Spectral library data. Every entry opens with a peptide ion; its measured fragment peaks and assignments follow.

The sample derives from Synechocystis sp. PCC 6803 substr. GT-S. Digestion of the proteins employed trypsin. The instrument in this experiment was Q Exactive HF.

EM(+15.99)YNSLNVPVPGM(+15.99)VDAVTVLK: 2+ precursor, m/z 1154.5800
178.053|2
210.024|2
259.074|2 "b2-H2O"
260.196|2 "y2"
277.085|5 "b2"
278.114|3 "int(YN)"
440.145|2 "b3"
460.312|6 "y4"
491.163|2
536.183|5 "b4-H2O"
554.191|4 "b4"
605.205|6
623.211|8 "b5-H2O"
630.422|3 "y6"
686.319|5
690.307|2 "b6-CH4SO"
718.286|6
736.298|4 "b6-H2O"
737.292|3
745.448|2 "y7"
754.307|3 "b6"
804.356|2 "b7-CH4SO"
833.313|2
834.315|5
838.431|2
850.335|2 "b7-H2O"
851.328|7 "b7-NH3"
868.358|6 "b7"
882.440|4
885.412|3
886.412|7
903.425|9 "b8-CH4SO"
904.409|3
922.398|4
932.389|6
933.386|6
939.433|2
949.409|19 "b8-H2O"
950.400|22 "b8-NH3"
952.382|2
967.420|24 "b8"
1041.566|11
1064.591|2
1081.627|13 "y11-CH4SO"
1082.606|7
1127.647|3
1145.624|45 "y11"
1147.041|2
1149.610|2
1157.599|13
1163.538|5 "b10"
1195.646|2
1244.700|2 "y12"
1277.749|26 "y13-CH4SO"
1324.742|2
1341.746|100 "y13"
1417.321|2
1440.818|8 "y14"
1441.825|9 "y14 13C"
1442.802|2
1491.846|2
1554.855|11 "y15"
1667.909|2
1668.927|2
Probability: 0.98

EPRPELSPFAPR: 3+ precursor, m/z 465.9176
101.071|4
102.055|3 "a1"
110.072|5
120.081|8 "immonium F"
129.102|3
136.076|7
147.113|3
157.098|4 "int(SP-CO)"
157.133|5
167.081|4 "int(SP-H2O)"
175.119|12 "y1"
185.092|3 "int(SP)"
185.165|4
199.180|17
217.134|11 "int(PF-CO)"
217.629|3
225.099|4
227.175|7
245.129|7 "int(PF)"
254.160|2 "y2-H2O"
255.144|8 "y2-NH3"
272.172|10 "y2"
294.168|78 "y5²⁺"
296.147|4 "b5-H2O²⁺"
316.166|3 "int(PFA)"
337.685|6 "y6²⁺"
343.208|29 "y3"
365.193|8 "b3-H2O"
373.202|3
381.187|4
387.200|4
396.205|7 "b7-H2O²⁺"
415.578|14
421.728|4
426.729|4
453.912|5
468.240|3
480.256|3 "b4"
490.277|55 "y4"
560.354|3
563.292|3
570.304|3 "y5-NH3"
579.316|7
587.330|100 "y5"
591.288|55 "b5-H2O"
593.830|9
609.300|10 "b5"
622.865|4
662.371|4
671.350|3
674.361|10 "y6"
676.376|4
680.370|9 "int(PRPELS)"
689.366|3
690.351|6
704.372|38 "b6-H2O"
707.374|19
722.383|13 "b6"
763.409|9
773.393|7
781.417|3 "a7"
791.404|27 "b7-H2O"
809.414|13 "b7"
820.460|4
Probability: 0.99

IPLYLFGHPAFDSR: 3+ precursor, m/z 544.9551
120.081|7 "immonium F"
136.075|8 "immonium Y"
141.100|5
157.988|6
175.118|9 "y1"
183.149|82 "a2"
210.024|5
211.144|51 "b2"
249.160|10 "int(LY-CO)"
262.151|100 "y2"
276.300|4
277.153|8 "int(LY)"
299.137|9
333.089|5
334.093|6
342.155|6 "int(FGH)"
346.671|30 "y6²⁺"
374.208|24 "int(PLY)"
386.716|7
400.726|8
415.205|7 "y7²⁺"
418.715|6
447.231|5
474.569|7
477.633|6
487.288|8 "b4"
507.262|39 "y13³⁺"
517.247|25 "y9²⁺"
523.246|5
523.580|20
524.245|24 "y4"
539.235|6
546.761|7
547.258|37
573.790|30 "y10²⁺"
586.911|5
587.289|6
590.309|6
595.284|12 "y5"
618.303|7
631.993|6
655.320|73 "y11²⁺"
692.336|89 "y6"
711.863|30 "y12²⁺"
712.358|38 "y12²⁺ 13C"
760.391|20 "y13²⁺"
760.881|7
763.575|7
829.405|10 "y7"
872.496|5
886.416|19 "y8"
1033.488|22 "y9"
1048.502|6
1146.568|6 "y10"
Probability: 0.99